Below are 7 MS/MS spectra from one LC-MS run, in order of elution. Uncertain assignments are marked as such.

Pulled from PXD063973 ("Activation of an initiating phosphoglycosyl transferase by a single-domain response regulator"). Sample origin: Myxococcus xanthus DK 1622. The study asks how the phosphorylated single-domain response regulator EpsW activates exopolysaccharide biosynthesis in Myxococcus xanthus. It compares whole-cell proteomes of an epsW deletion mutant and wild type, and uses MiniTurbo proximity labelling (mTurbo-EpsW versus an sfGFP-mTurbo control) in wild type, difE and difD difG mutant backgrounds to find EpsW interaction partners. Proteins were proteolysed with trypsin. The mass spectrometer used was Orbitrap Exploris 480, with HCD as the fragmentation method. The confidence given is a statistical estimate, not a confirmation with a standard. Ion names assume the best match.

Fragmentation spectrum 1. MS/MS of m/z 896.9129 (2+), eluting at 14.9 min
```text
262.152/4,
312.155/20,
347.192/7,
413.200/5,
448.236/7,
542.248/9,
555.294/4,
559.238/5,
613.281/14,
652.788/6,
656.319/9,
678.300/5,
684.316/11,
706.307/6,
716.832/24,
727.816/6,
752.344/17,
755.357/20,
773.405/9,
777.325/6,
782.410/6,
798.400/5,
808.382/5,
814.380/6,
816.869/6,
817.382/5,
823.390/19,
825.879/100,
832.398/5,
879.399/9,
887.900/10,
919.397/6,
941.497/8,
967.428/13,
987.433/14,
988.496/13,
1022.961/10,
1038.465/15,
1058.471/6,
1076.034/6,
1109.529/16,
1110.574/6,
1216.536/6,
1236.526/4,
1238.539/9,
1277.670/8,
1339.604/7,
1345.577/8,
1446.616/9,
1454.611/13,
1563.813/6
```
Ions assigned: 312.155 (PVD internal), 347.192 (y3), 413.200 (PVDT internal), 448.236 (y4), 613.281 (PVDTEA internal), 656.319 (a7), 678.300 (PAE[+21.9819]ETK internal), 684.316 (b7), 727.816 (y14++), 755.357 (b8), 808.382 (b9-H2O), 814.380 (b17-H2O++), 816.869 (y16-H2O++), 823.390 (b17++), 825.879 (y16++), 879.399 (b10-H2O), 887.900 (p-H2O++), 967.428 (y9), 1038.465 (y10), 1109.529 (y11), 1216.536 (b13), 1238.539 (y12), 1339.604 (y13), 1345.577 (b14), 1446.616 (b15), 1454.611 (y14)
Candidate peptides: {"AAPVDTEAAAPAEETKAE plus a sodium ion in place of a proton (+21.982 Da), site not determined": "probable, 90%"}
Observed mass: 1791.811 Da

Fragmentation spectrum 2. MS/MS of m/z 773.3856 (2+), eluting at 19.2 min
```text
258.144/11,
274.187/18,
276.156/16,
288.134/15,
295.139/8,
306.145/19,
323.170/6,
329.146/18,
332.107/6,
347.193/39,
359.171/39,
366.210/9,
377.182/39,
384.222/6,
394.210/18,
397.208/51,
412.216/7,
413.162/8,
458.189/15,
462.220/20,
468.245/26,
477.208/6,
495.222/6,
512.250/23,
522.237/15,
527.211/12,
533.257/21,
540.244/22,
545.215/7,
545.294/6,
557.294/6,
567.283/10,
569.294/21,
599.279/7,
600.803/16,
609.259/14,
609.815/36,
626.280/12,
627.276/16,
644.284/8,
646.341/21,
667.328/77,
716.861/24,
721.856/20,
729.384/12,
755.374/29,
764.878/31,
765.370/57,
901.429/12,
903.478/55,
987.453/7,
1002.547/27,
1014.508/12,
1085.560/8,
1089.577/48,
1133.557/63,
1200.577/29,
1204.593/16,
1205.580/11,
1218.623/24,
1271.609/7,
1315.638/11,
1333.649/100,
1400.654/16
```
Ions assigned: 274.187 (y2), 323.170 (b4-H2O), 384.222 (a5), 394.210 (b5-H2O), 412.216 (b5), 567.283 (y11++), 729.384 (y7), 1014.508 (b11), 1133.557 (y11), 1204.593 (y12), 1271.609 (b14)
Candidate peptides: {"GPSVAPGSYPTAADVR as its M+1 isotope": "possible, 55%"}
Observed mass: 1544.757 Da (M+1 peak)

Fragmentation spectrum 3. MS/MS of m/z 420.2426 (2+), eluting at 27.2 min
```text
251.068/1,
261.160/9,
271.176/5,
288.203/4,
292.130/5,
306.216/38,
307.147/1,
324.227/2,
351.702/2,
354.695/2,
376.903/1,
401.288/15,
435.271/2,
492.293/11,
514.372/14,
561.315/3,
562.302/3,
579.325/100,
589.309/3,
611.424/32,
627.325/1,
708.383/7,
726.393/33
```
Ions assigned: 261.160 (b2), 271.176 (y2-NH3), 288.203 (y2), 292.130 (FSG internal), 354.695 (y6-H2O++), 435.271 (y3), 492.293 (y4), 561.315 (y5-H2O), 562.302 (y5-NH3), 579.325 (y5), 708.383 (y6-H2O), 726.393 (y6)
Candidate peptides: {"LFSGFIR": "confident, 99%"}
Elemental formula: C41H62N10O9
Share of listed intensity explained: 62%
Bond coverage: 5 of 6
Observed mass: 838.471 Da
Termini: one end was not made by the enzyme

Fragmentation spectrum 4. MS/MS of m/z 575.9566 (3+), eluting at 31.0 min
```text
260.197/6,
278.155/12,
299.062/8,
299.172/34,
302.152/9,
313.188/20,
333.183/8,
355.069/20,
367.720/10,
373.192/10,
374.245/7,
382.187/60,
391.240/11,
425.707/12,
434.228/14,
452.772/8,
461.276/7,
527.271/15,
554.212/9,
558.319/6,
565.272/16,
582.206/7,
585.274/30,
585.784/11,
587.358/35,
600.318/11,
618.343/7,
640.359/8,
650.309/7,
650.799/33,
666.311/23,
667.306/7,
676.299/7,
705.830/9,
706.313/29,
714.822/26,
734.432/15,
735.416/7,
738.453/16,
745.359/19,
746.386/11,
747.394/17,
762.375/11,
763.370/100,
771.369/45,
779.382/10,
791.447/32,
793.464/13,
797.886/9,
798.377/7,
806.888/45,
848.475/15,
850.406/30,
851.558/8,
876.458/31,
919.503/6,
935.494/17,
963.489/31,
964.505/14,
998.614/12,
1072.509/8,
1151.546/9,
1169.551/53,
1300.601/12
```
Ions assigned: no assignments
Candidate peptides: no confident match
Observed mass: 1724.848 Da

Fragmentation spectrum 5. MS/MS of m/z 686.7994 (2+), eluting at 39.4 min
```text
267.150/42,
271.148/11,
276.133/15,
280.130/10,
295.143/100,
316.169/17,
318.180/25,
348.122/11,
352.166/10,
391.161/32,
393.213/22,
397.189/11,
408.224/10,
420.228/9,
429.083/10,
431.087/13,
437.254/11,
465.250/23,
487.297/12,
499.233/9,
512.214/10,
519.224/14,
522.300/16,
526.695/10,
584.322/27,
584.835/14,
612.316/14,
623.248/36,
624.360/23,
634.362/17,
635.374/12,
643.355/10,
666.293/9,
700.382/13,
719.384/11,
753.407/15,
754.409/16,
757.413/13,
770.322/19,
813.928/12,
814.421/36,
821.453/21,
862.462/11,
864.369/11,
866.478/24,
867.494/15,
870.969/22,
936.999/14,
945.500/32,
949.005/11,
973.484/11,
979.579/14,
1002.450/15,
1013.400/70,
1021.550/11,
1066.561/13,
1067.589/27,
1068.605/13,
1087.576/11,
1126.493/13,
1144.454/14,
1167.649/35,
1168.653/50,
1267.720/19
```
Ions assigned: 348.122 (b3), 623.248 (b5), 770.322 (b6), 1013.400 (b8), 1144.454 (b9)
Candidate peptides: {"MTDFQFQDMLP": "likely, 65%"}
Observed mass: 1371.584 Da

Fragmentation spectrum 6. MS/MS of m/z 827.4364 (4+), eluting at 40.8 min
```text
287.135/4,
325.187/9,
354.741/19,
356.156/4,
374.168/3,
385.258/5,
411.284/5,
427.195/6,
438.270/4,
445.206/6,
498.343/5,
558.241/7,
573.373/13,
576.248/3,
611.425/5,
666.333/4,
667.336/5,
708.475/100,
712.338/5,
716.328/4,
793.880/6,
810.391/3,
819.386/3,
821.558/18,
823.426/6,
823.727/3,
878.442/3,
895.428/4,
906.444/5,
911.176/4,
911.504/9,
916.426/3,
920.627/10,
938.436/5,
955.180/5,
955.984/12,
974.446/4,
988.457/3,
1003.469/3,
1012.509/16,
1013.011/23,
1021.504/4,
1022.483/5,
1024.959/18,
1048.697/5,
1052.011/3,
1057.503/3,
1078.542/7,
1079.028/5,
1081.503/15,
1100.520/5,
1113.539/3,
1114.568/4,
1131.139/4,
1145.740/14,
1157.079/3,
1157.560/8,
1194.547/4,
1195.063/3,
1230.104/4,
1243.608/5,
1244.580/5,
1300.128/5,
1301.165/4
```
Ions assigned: 287.135 (b4), 325.187 (PQV internal), 354.741 (y6++), 356.156 (b5-H2O), 374.168 (b5), 385.258 (y3), 411.284 (y7++), 427.195 (b6-H2O), 438.270 (IPQV internal), 445.206 (b6), 498.343 (y4), 558.241 (b7-H2O), 573.373 (y10++), 576.248 (b7), 611.425 (y5), 708.475 (y6), 821.558 (y7), 911.176 (y25+++), 911.504 (y25+++ isotope), 920.627 (y8), 1024.959 (b21++), 1048.697 (y9), 1081.503 (b22++), 1145.740 (y10), 1243.608 (b25++), 1300.128 (b26++)
Candidate peptides: {"GSAASAMPTAMAPPGLINKEDIPQVLPILPLR with a calcium ion in place of two protons (+37.947 Da) (unlocalised)": "possible, 40%"}
Observed mass: 3305.716 Da

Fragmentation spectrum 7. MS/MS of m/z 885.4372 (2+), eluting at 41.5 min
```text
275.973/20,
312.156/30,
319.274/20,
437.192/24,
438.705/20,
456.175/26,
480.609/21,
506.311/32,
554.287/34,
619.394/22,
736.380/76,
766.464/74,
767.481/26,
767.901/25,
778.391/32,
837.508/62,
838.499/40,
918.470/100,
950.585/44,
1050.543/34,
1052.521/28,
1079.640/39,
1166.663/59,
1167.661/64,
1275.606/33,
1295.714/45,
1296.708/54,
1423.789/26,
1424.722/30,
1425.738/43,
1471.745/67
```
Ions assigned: 456.175 (b4-H2O), 506.311 (y4), 619.394 (y5), 766.464 (y6), 767.901 (y13-H2O++), 837.508 (y7), 950.585 (y8), 1079.640 (y9), 1166.663 (y10), 1167.661 (y10 isotope), 1295.714 (y11), 1296.708 (y11 isotope)
Candidate peptides: {"ESQEESELAFLALFR as its M+1 isotope": "probable, 85%"}
Elemental formula: C79H121N19O27
Share of listed intensity explained: 44%
Bond coverage: 8 of 14
Observed mass: 1768.860 Da (M+1 peak)